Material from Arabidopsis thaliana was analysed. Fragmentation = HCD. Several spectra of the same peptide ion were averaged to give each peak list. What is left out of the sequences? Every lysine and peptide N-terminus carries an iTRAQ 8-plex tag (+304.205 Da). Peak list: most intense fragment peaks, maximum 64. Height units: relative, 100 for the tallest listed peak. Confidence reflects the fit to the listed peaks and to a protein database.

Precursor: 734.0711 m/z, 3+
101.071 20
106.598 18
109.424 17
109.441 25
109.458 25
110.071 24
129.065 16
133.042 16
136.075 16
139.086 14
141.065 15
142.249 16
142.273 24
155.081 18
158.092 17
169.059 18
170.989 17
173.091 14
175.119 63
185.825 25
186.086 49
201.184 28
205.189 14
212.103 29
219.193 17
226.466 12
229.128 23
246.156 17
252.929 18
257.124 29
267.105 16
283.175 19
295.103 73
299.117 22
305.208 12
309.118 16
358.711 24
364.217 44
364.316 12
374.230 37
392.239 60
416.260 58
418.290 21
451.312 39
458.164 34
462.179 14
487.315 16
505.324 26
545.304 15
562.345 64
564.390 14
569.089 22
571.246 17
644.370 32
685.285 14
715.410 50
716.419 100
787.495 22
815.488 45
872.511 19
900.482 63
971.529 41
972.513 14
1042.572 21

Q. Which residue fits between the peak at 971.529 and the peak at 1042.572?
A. The peaks are 71.043 apart, matching alanine (A) with residue mass 71.037.

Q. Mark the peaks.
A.
ion	m/z
b5	716.419
b3	562.345
y9	900.482
y1	175.119
b1	392.239
y4	416.260
y7	715.410
int GQ	186.086
b6	815.488
y10	971.529
y6	644.370
int GPG	212.103
int AGQ	257.124
b2	505.324
y2-17	229.128
a6	787.495
y11	1042.572
immonium Q	101.071
b7	872.511
int GP	155.081
y2	246.156
y1-17	158.092
int AG	129.065
b2-18	487.315
y5	545.304
int TA	173.091
intact tag	305.208

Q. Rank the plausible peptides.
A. SIGPGVGQGTAAGQAVEGIAR, probability 0.99

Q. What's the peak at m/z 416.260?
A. m/z 416.260 is assigned as y4, that is, the last 4 residues (GIAR), charge 1+.

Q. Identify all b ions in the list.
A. b1, b2, b3, b5, b6 and b7.

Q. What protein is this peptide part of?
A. ATP synthase subunit c, chloroplastic (atpH, P56760), residues 21 to 41.

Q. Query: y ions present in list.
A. y1, y2, y4, y5, y6, y7, y9, y10 and y11.